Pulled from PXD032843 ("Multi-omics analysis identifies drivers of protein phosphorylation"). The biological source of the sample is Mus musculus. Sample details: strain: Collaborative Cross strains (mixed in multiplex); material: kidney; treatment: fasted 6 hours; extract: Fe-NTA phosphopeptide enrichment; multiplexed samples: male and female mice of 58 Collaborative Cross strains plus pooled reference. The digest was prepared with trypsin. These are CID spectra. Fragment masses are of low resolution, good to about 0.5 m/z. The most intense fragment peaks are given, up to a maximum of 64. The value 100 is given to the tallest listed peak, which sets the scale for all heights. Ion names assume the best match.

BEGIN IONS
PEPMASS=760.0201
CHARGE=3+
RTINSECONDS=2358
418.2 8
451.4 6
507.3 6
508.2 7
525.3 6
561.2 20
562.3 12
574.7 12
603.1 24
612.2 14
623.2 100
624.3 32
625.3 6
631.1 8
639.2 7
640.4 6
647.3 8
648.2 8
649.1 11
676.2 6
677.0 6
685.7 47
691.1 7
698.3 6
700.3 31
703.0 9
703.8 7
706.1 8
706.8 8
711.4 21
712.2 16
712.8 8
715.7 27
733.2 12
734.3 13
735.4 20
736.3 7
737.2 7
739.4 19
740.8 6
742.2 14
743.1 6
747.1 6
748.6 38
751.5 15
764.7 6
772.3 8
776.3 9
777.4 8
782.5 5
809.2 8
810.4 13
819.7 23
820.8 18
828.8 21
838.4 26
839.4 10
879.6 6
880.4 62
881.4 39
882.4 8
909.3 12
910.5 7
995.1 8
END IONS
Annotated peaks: 418.2 [b1]; 525.3 [y5-98]; 623.2 [y5]; 624.3 [y5 13C]; 685.7 [b11^2+]; 700.3 [y13^2+]; 734.3 [y6-17]; 735.4 [y14^2+]; 838.4 [y7]; 839.4 [y7 13C]; 880.4 [b6]; 881.4 [b6 13C]; 909.3 [y8]; 910.5 [y8 13C]; 995.1 [b17-18^2+]
Proposed peptide: [+304.2071]-LSGSC[+57.0215]APSTGFASQPSS[+79.9663]PR
Posterior probability: 0.75
Other contenders: [+304.2071]-LSGSC[+57.0215]APSTGFASQPS[+79.9663]SPR [0.25]
From protein: DNA helicase B (Helb, Q6NVF4)
Location: 930-948
Organism: Mus musculus